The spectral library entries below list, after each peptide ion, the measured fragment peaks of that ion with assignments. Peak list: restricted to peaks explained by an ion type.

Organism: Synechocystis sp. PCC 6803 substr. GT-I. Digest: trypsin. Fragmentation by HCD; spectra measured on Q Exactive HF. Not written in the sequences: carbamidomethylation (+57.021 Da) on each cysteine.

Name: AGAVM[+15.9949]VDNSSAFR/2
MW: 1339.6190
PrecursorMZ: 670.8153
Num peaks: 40
101.071 24 a2
120.081 31 F immonium
129.066 90 b2
143.118 132 int. AV-CO
171.113 23 int. AV
175.119 143 y1
200.103 799 b3
219.116 170 int. VM[+15.9949]-CO
228.098 42 int. SSA-H2O
228.134 38 int. GAV
246.109 70 int. SSA
247.111 249 int. VM[+15.9949]
271.176 452 a4
299.171 250 b4
305.161 28 y2-NH3
318.148 105 int. AVM[+15.9949]
322.188 79 y2
362.138 31 int. M[+15.9949]VD
375.170 85 int. GAVM[+15.9949]
382.208 176 b5-CH4SO
393.224 81 y3
418.212 100 a5
446.207 219 b5
480.257 127 y4
481.275 82 b6-CH4SO
489.736 105 y9-CH4SO++
521.735 108 y9++
539.270 79 y10-CH4SO++
567.288 140 y5
571.269 88 y10++
638.817 198 precursor-CH4SO++
681.332 378 y6
779.335 38 y7-NH3
796.359 999 y7
877.408 24 y8-H2O
878.403 37 y8-NH3
895.428 964 y8
978.465 620 y9-CH4SO
1042.462 636 y9
1141.530 39 y10
Match probability: 0.99

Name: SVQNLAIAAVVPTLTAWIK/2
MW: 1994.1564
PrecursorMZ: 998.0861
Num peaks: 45
159.113 95 a2
187.108 83 b2
228.134 155 int. VQ
243.109 233 int. QN
297.155 54 b3-H2O
299.171 153 int. NLA
315.166 169 b3
356.193 171 int. QNL
411.199 85 b4-H2O
412.181 57 b4-NH3
412.255 87 int. NLAI
427.231 130 int. QNLA
429.209 217 b4
446.276 151 y3
484.277 76 int. PTLTA
514.300 87 a5
517.314 128 y4
524.283 208 b5-H2O
525.265 156 b5-NH3
542.294 412 b5
585.337 58 a6
595.320 252 b6-H2O
596.303 251 b6-NH3
613.331 349 b6
618.361 142 y5
670.356 160 int. PTLTAW
708.404 84 b7-H2O
709.387 98 b7-NH3
726.415 132 b7
731.445 74 y6
779.441 60 b8-H2O
780.430 83 b8-NH3
797.451 118 b8
850.476 71 b9-H2O
851.465 68 b9-NH3
868.490 160 b9
929.546 999 y8
967.555 64 b10
1028.615 623 y9
1127.683 448 y10
1198.721 636 y11
1269.758 957 y12
1382.842 512 y13
1453.878 434 y14
1566.964 54 y15
Match probability: 0.99

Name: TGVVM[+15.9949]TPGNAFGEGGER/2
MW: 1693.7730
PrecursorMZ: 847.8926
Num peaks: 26
159.076 33 b2
247.111 107 int. VM[+15.9949]
249.090 42 int. M[+15.9949]T
258.145 353 b3
329.219 56 a4
348.159 56 int. VM[+15.9949]T
357.214 58 b4
418.203 90 y4
488.217 29 y10-H2O++
504.247 32 b5
541.300 43 b6-CH4SO
587.272 35 y12-H2O++
596.274 31 y12++
604.268 107 y6
605.294 31 b6
660.784 40 y13-H2O++
751.337 101 y7
822.372 55 y8
838.887 55 precursor-H2O++
993.442 90 y10
1090.491 999 y11
1191.539 405 y12
1274.577 150 y13-CH4SO
1338.575 233 y13
1373.646 32 y14-CH4SO
1437.641 39 y14
Match probability: 0.99